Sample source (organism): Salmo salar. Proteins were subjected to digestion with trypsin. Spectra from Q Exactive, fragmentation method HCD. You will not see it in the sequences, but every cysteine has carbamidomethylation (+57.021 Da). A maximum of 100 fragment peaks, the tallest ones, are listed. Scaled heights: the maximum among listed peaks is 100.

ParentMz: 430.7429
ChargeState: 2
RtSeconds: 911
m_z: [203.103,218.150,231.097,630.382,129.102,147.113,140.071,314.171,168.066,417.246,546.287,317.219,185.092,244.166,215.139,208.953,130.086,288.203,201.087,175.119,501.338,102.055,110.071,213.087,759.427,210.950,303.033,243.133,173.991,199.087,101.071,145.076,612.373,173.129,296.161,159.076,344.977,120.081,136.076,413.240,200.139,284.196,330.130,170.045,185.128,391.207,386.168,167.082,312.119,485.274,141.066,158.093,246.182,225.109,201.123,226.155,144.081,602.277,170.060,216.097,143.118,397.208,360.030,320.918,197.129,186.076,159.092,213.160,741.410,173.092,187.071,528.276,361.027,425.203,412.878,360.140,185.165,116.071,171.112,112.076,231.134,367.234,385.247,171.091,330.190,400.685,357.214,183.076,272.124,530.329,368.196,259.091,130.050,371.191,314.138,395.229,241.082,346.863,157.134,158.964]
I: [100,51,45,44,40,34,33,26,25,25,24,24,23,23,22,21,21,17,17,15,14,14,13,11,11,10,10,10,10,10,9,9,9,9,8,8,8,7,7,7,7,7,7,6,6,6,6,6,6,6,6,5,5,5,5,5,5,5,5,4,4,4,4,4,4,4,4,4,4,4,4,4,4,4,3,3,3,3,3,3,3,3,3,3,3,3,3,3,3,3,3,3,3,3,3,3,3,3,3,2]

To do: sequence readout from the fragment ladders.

The precursor at m/z 430.7429, charge 2+, has a neutral mass of 859.471 Da.

y series, read from the C-terminus, beginning at water plus a proton (19.018):
y1 147.113: +128.095 = K
y2 218.150: +71.037 = A
y3 317.219: +99.069 = V
y5 501.338: +184.119 = maybe A + L/I; order not shown
y6 630.382: +129.044 = E
y7 759.427: +129.045 = E
End of the y ladder to MH+: 101.05 = T

b series from the N-terminal end, starting value H+ (1.007):
b2 231.097: +230.090 = maybe E + T, or M + V; order not shown
b3 360.140: +129.043 = E

What the steps support is TEE<gap 184.119>VAK; they leave the rest open.

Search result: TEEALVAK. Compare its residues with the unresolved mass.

The gap of 184.119 is AL, calculated 184.121.
Calculated mass 859.465 Da; observed 859.471 Da.

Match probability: 0.90
Fragment annotation:
| m/z | ion |
|---|---|
| 147.113 | y1 |
| 218.150 | y2 |
| 317.219 | y3 |
| 501.338 | y5 |
| 630.382 | y6 |
| 759.427 | y7 |
| 231.097 | b2 |
| 360.140 | b3 |
| 129.102 | y1-H2O |
| 130.086 | y1-NH3 |
| 200.139 | y2-H2O |
| 201.123 | y2-NH3 |
| 612.373 | y6-H2O |
| 741.410 | y7-H2O |
| 213.087 | b2-H2O |
| 203.103 | a2 |
| 284.196 | int. ALV |
| 296.161 | int. EAL-H2O |
| 312.119 | int. EEA-H2O |
| 314.171 | int. EAL |
| 330.130 | int. EEA |
| 413.240 | int. EALV |
| 102.055 | imm(E) |